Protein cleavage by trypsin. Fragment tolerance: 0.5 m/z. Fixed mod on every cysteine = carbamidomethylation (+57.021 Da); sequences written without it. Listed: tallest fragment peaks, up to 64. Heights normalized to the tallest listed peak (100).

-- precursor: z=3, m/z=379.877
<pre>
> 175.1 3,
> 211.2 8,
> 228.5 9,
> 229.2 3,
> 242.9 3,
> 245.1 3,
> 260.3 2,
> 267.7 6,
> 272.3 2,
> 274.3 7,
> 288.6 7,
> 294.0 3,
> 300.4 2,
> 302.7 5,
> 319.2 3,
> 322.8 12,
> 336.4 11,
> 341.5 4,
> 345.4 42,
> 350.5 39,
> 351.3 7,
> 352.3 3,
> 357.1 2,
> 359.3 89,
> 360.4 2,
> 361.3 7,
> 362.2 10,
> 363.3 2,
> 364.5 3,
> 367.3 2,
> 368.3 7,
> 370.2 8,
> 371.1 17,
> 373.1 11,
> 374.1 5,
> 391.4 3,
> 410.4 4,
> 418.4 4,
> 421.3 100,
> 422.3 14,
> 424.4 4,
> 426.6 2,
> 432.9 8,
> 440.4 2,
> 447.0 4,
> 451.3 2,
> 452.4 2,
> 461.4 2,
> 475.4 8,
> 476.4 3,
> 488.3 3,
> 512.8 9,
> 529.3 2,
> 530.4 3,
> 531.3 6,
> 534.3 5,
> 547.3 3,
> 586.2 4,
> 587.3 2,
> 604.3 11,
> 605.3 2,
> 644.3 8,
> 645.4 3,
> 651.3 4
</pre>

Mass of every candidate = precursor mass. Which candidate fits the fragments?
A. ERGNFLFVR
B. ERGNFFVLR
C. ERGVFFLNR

Option: A; peptide: ERGNFLFVR.

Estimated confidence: confident, 98%
Fragment matches: y1 = 175.1, y2 = 274.3, b6-H2O++ = 350.5, b6++ = 359.3, y3 = 421.3, y3 iso1 = 422.3, b7++ = 432.9, y4 = 534.3, b5 = 604.3, b5 iso1 = 605.3